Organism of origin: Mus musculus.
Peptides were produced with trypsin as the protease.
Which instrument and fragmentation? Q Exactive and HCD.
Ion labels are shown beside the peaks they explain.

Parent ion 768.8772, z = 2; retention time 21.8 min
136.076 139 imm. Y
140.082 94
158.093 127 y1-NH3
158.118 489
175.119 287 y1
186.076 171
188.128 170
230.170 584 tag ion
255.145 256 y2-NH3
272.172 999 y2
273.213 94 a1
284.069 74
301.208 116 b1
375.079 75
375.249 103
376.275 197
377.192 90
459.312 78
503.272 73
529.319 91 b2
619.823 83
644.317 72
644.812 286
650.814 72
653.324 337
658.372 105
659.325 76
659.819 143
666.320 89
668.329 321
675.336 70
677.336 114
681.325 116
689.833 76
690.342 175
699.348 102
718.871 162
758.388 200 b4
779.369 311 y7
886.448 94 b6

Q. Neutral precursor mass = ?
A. From (m/z − 1.00728) × 2 we get 1535.740 Da.

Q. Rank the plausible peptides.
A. (+229.16)-AK(+100.02)NDAGYSEPR - 0.90

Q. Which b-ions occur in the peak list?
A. b1, b2, b4 and b6.

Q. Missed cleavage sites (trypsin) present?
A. None were missed.

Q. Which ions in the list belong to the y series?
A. y1, y2 and y7.